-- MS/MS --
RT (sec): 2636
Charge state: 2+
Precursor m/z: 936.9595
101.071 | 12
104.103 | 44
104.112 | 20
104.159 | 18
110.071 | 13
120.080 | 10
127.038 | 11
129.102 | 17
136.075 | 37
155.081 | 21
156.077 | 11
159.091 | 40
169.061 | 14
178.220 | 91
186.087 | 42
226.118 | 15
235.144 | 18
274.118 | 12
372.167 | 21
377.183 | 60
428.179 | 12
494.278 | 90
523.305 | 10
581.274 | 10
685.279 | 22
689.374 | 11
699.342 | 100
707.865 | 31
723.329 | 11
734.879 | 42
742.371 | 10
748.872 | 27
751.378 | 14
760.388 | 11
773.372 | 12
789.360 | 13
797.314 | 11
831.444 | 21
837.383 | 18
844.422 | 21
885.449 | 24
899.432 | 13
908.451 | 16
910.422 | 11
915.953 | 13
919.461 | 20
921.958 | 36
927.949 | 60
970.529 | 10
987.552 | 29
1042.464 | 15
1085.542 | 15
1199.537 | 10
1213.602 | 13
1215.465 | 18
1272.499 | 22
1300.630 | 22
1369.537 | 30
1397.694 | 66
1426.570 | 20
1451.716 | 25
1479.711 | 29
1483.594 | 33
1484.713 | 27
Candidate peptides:
1. GQWSPSGADRAAGRVPGFG | 99%
Chemical formula: C81H121N27O25
Calculated mass: 1871.9027 Da
Intensity explained: 50%
Precursor neutral mass: 1871.904 Da
Fragment ions: [(101.071, "immonium Q"), (120.080, "immonium F"), (155.081, "internal PG"), (159.091, "immonium W"), (169.061, "b_2-NH3"), (186.087, "b_2"), (274.118, "internal WS"), (372.167, "b_3"), (377.183, "y_4"), (428.179, "internal PSGAD"), (494.278, "y_10 2+"), (689.374, "y_7"), (699.342, "b_14 2+"), (707.865, "y_15 2+"), (742.371, "y_16-H2O 2+"), (748.872, "b_15 2+"), (751.378, "y_16 2+"), (831.444, "y_9"), (844.422, "y_17 2+"), (908.451, "y_18 2+"), (927.949, "parent-H2O 2+"), (970.529, "y_10-NH3"), (987.552, "y_10"), (1042.464, "b_10"), (1085.542, "y_11-NH3"), (1213.602, "y_13-NH3"), (1300.630, "y_14-NH3"), (1479.711, "b_15-NH3"), (1484.713, "y_16-NH3")]

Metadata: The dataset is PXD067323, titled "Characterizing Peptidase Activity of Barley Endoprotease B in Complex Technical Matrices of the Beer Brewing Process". The study covers Hordeum vulgare subsp. vulgare and Komagataella phaffii. The study characterises the cleavage specificity of recombinant barley endoprotease B, secreted by Komagataella phaffii, in four brewing matrices (raw barley, malt, wort and beer). Matrix extracts were incubated in triplicate with the enzyme or with water as a reference. Released peptides were analysed by peptidomics to derive cleavage motifs and gluten peptide hydrolysis. Which protease was used? None; the peptides were measured undigested. The fragmentation method was HCD, and the measurements were made on Orbitrap Fusion Lumos.